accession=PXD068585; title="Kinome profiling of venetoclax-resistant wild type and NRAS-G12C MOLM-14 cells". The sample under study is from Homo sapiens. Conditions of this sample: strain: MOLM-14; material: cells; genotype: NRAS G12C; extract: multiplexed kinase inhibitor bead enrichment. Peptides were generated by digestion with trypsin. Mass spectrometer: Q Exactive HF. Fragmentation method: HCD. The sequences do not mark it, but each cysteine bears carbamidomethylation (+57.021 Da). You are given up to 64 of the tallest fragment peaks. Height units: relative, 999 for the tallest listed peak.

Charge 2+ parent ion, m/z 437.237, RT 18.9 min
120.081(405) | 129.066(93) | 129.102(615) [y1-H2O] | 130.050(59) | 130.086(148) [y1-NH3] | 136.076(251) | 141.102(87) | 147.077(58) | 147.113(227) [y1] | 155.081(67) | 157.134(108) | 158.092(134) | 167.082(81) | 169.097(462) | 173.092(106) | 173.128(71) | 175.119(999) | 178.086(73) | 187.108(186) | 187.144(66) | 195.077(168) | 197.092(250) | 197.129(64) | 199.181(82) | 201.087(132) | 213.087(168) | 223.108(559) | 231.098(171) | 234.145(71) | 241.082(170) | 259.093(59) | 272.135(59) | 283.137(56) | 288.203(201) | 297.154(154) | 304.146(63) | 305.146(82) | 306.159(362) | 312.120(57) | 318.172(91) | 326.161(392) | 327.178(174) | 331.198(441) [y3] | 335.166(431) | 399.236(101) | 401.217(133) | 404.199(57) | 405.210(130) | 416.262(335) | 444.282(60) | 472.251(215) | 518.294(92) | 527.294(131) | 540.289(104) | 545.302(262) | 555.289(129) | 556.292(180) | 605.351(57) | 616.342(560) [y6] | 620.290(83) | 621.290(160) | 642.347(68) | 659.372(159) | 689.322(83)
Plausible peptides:
#1 KELGDSPK (low)
#2 PDLMQLR isolated at M+1 (very low)
More than one peptide fits the precursor and some of the fragments.
Precursor neutral mass: 872.459 Da